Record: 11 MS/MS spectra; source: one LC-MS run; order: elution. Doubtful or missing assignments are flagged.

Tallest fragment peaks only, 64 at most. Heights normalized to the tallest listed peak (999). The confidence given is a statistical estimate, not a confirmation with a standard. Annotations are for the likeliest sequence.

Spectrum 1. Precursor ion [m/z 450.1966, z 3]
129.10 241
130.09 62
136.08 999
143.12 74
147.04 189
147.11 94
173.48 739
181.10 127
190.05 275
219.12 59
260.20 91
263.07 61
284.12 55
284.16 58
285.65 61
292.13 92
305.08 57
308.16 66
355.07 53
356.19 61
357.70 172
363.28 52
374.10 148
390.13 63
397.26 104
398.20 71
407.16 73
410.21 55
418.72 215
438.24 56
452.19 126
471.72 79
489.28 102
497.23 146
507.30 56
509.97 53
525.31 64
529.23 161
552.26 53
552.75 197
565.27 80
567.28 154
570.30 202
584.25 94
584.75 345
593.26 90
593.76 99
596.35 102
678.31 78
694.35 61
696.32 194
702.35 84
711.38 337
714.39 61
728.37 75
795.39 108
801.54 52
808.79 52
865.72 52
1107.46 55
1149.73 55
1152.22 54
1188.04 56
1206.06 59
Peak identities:
m/z 147.11: y1
m/z 438.24: y3
m/z 567.28: y4
m/z 696.32: y5
m/z 795.39: y6
m/z 398.20: y6^2+
m/z 471.72: y7^2+
m/z 529.23: y8^2+
m/z 593.26: y9^2+
m/z 292.13: b2
m/z 407.16: b3
m/z 129.10: y1-H2O
m/z 130.09: y1-NH3
m/z 678.31: y5-H2O
m/z 497.23: y8-CH4SO^2+
m/z 584.25: y9-H2O^2+
m/z 584.75: y9-NH3^2+
m/z 390.13: b3-NH3
m/z 136.08: imm(Y)
m/z 593.76: y9^2+ isotope
Best candidate: YQDM[Oxidation]VEEM[Dioxidation]KK
Confidence: fairly high
PTMs: oxidation on M4 and dioxidation on M8; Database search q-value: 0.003; From protein: 14-3-3-like protein (erb14, Q7X7A7); Species: Chlamydomonas reinhardtii

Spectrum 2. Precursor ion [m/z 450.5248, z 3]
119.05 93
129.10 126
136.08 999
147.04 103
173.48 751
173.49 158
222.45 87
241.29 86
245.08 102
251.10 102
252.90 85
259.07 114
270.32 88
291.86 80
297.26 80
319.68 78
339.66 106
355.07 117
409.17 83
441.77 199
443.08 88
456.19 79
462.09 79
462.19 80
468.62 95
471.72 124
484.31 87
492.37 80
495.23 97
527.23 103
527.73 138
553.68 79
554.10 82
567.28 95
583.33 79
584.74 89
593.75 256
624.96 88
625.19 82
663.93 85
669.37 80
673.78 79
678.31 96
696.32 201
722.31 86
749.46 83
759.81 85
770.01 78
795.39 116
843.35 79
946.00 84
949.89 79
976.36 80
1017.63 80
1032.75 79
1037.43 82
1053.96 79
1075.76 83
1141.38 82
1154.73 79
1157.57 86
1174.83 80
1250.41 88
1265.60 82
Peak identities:
m/z 567.28: y4
m/z 696.32: y5
m/z 795.39: y6
m/z 471.72: y7^2+
m/z 593.75: y9^2+
m/z 129.10: y1-H2O
m/z 678.31: y5-H2O
m/z 339.66: y5-H2O^2+
m/z 527.23: y8-H2O^2+
m/z 584.74: y9-H2O^2+
m/z 251.10: a2
m/z 136.08: imm(Y)
Best candidate: YDEM[Oxidation]VEEM[Dioxidation]KK
Confidence: fairly high
PTMs: oxidation on M4 and dioxidation on M8; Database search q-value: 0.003; From protein: 14-3-3-like protein (P52908); Species: Chlamydomonas reinhardtii

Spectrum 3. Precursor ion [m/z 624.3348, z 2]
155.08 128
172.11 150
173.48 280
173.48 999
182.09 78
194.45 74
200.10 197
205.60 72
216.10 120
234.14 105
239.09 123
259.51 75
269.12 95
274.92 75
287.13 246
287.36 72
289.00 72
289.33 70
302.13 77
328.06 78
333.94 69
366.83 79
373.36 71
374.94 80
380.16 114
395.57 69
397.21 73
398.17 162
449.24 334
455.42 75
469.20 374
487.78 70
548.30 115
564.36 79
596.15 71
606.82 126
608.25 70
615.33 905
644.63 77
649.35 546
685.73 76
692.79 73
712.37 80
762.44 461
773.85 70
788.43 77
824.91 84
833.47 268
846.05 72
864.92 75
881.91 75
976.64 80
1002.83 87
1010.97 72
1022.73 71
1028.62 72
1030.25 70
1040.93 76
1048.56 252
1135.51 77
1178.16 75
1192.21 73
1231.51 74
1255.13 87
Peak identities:
m/z 234.14: y2
m/z 449.24: y4
m/z 548.30: y5
m/z 649.35: y6
m/z 762.44: y7
m/z 833.47: y8
m/z 1048.56: y10
m/z 200.10: b2
m/z 287.13: b3
m/z 182.09: b2-H2O
m/z 269.12: b3-H2O
m/z 398.17: b4-NH3
m/z 469.20: b5-NH3
m/z 172.11: a2
m/z 615.33: prec-H2O^2+
m/z 216.10: internal SQ
Best candidate: QASQALTVSQSK
Confidence: high
PTMs: none; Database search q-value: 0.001; From protein: Low-CO2 inducible protein LCIC (LciC, Q75NZ1); Species: Chlamydomonas reinhardtii

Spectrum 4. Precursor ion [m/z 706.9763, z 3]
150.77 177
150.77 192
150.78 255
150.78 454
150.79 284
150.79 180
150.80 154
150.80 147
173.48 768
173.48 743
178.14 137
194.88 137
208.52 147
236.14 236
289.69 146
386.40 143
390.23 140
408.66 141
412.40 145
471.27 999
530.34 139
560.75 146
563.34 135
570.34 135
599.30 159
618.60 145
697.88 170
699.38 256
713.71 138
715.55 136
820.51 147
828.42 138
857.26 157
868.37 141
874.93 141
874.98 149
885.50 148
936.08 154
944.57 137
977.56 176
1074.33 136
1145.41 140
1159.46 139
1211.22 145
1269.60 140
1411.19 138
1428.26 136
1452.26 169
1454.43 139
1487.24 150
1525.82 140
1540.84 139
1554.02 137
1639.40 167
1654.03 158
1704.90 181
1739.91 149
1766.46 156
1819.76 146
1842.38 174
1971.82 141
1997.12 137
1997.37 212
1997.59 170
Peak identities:
m/z 471.27: y4
m/z 236.14: y4^2+
m/z 570.34: y5
m/z 699.38: y6
m/z 828.42: y7
Best candidate: KGAEEEEDGSEEEEVPAQR with an M+1 precursor
Confidence: low

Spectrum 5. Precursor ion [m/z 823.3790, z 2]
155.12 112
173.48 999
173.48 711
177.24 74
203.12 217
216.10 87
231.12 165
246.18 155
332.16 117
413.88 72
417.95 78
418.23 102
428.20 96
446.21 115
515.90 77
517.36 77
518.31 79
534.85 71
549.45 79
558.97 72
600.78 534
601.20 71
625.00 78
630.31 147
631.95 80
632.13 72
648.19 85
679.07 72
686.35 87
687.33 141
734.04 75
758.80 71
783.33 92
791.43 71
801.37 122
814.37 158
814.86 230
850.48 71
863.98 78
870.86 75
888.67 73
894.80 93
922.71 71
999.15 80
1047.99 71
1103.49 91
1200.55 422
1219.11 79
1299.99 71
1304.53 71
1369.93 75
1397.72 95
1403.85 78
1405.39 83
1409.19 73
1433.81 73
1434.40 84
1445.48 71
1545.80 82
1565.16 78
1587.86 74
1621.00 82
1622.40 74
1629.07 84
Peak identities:
m/z 246.18: y2
m/z 418.23: y4
m/z 630.31: y6
m/z 687.33: y7
m/z 801.37: y8
m/z 1103.49: y11
m/z 1200.55: y12
m/z 600.78: y12^2+
m/z 231.12: b2
m/z 332.16: b3
m/z 446.21: b4
m/z 428.20: b4-H2O
m/z 203.12: a2
m/z 814.37: prec-H2O^2+
m/z 814.86: prec-NH3^2+
Best candidate: VMTNPSNTNGPN[Deamidated]GDVK
Confidence: fairly high
PTMs: deamidation on N12; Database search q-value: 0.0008; From protein: Superoxide dismutase [Mn], mitochondrial (SODA, Q42684); Species: Chlamydomonas reinhardtii

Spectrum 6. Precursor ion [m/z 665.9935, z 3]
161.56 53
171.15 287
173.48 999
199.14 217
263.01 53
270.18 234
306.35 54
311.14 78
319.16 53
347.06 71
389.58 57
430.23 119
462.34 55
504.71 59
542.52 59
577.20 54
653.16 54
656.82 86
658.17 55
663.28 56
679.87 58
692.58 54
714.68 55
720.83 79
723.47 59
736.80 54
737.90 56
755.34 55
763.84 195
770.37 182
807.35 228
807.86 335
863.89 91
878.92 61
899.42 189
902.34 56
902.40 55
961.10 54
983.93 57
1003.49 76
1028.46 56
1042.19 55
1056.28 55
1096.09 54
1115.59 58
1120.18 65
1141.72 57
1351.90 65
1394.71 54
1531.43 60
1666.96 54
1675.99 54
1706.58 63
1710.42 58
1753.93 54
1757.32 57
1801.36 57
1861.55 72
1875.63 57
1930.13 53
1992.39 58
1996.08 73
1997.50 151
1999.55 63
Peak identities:
m/z 430.23: y4
m/z 770.37: y7
m/z 763.84: y14^2+
m/z 807.35: y15^2+
m/z 863.89: y16^2+
m/z 899.42: y17^2+
m/z 199.14: b2
m/z 270.18: b3
m/z 171.15: a2
m/z 807.86: y15^2+ isotope
Best candidate: VVAISSN[Deamidated]STQTHPQDGPEK
Confidence: low
Close rivals: VVAISSNSTQ[Deamidated]THPQDGPEK - very low
From protein: Thioredoxin domain-containing protein (CHLRE_17g715500v5, A8JDA2); Species: Chlamydomonas reinhardtii

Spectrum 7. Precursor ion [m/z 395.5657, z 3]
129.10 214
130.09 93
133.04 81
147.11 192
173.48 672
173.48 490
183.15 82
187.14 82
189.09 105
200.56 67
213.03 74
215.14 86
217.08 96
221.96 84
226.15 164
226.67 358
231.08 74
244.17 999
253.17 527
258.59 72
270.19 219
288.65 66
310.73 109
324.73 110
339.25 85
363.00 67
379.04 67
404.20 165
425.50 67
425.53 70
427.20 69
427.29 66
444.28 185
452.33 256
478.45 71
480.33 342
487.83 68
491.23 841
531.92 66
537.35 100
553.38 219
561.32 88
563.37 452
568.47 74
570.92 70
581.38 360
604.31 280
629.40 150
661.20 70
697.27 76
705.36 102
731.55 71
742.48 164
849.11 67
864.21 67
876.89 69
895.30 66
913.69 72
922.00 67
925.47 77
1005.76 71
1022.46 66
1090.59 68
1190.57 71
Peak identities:
m/z 147.11: y1
m/z 244.17: y2
m/z 404.20: y3
m/z 491.23: y4
m/z 604.31: y5
m/z 705.36: y6
m/z 270.19: b2
m/z 480.33: b4
m/z 581.38: b5
m/z 129.10: y1-H2O
m/z 130.09: y1-NH3
m/z 226.15: y2-H2O
m/z 253.17: b2-NH3
m/z 563.37: b5-H2O
m/z 339.25: a3
m/z 452.33: a4
m/z 553.38: a5
m/z 187.14: internal LT-CO
m/z 215.14: internal LT
m/z 133.04: imm(C(cam))
Best candidate: LRPLTLSC[Carbamidomethyl]PK
Confidence: high
PTMs: carbamidomethylation on C8; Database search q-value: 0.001; From protein: mannose-1-phosphate guanylyltransferase (CHLRE_16g672800v5, A8J3F9); Species: Chlamydomonas reinhardtii

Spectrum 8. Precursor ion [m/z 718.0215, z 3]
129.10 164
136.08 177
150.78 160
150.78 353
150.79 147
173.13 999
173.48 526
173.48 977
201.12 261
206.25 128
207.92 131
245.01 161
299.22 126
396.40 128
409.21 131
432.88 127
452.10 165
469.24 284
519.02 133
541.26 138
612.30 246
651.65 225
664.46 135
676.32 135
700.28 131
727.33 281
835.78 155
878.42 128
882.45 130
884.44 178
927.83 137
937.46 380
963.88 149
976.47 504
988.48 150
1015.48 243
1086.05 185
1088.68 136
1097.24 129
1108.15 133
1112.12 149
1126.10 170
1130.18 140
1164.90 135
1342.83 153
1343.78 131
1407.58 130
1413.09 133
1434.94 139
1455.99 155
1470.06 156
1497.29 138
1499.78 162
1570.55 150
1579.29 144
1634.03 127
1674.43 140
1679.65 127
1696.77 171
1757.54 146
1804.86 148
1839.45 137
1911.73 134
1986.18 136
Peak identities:
m/z 612.30: y5
m/z 727.33: y6
m/z 937.46: y8
m/z 469.24: y8^2+
m/z 976.47: y17^2+
m/z 201.12: b2
m/z 1804.86: b16
m/z 129.10: y1-H2O
m/z 173.13: a2
m/z 136.08: imm(Y)
Best candidate: TVPTKLEEGEMPLN[Deamidated]TYSNK
Confidence: medium

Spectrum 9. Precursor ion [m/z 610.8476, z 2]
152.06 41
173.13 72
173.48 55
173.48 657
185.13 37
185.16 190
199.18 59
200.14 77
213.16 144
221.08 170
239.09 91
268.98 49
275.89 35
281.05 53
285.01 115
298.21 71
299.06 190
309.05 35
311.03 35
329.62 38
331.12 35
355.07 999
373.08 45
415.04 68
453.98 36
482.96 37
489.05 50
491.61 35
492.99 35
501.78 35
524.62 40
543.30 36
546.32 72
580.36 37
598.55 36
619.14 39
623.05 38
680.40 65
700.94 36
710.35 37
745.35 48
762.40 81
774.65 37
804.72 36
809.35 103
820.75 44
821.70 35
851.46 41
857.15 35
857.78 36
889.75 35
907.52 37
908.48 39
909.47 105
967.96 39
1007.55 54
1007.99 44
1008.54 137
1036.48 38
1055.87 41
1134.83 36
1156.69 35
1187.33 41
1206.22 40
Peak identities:
m/z 546.32: y5
m/z 762.40: y7
m/z 909.47: y8
m/z 1008.54: y9
m/z 213.16: b2
m/z 185.16: a2
Best candidate: IVVFTN[Deamidated]QGTIK
Confidence: low

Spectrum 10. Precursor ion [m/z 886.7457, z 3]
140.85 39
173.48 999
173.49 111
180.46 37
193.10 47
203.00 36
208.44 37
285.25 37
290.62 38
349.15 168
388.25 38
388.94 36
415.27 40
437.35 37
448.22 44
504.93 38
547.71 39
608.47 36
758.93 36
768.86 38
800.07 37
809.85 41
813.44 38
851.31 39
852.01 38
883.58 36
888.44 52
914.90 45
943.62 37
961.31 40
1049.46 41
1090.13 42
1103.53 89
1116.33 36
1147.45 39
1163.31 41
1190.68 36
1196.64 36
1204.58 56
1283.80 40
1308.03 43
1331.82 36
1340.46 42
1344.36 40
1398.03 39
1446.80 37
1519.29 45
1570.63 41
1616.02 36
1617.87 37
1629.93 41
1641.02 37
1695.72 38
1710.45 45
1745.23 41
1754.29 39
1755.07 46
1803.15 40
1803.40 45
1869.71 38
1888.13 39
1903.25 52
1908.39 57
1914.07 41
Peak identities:
m/z 388.25: y4
m/z 888.44: y8
m/z 1103.53: y10
m/z 1204.58: y11
m/z 349.15: b3
m/z 448.22: b4
m/z 193.10: a2
Best candidate: GYQVITLTDC[Carbamidomethyl]C[Carbamidomethyl]AATSQEQQDAAVK with an M+1 precursor
Confidence: fairly high
PTMs: carbamidomethylation on C10 and carbamidomethylation on C11; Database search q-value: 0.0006; From protein: Isochorismatase-like domain-containing protein (CHLRE_17g706800v5, A8IRB7); Species: Chlamydomonas reinhardtii

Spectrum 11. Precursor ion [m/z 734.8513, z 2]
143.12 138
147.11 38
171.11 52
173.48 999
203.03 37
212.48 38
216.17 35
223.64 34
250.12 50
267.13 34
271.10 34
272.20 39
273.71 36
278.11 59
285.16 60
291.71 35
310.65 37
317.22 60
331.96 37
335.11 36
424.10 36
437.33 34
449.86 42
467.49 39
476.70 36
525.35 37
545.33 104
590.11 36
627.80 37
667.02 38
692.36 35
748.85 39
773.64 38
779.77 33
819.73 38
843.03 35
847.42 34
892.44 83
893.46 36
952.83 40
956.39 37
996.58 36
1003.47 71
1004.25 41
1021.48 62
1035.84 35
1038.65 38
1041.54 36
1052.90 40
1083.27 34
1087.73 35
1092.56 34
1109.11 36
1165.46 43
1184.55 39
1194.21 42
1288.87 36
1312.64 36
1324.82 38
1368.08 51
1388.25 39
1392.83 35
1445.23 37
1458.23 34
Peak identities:
m/z 147.11: y1
m/z 317.22: y3
m/z 545.33: y5
m/z 892.44: y7
m/z 1021.48: y8
m/z 1184.55: y9
m/z 171.11: b2
m/z 285.16: b3
m/z 1003.47: y8-H2O
m/z 143.12: a2
Best candidate: GLNYEEW[Dioxidation]VEGLK
Confidence: fairly high
PTMs: dioxidation on W7; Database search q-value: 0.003

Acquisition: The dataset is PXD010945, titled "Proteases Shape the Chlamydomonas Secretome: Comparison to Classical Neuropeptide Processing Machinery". Species sampled: Chlamydomonas reinhardtii. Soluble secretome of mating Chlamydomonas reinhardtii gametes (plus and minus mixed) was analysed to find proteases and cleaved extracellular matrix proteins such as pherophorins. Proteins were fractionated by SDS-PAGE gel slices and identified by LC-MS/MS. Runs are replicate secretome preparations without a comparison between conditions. Conditions of this sample: material: soluble secretome of mating gametes; extract: SDS-PAGE gel slice, tryptic digest. Cleaved with trypsin. The peptide ions were fragmented by HCD; the mass spectrometer was Orbitrap Fusion.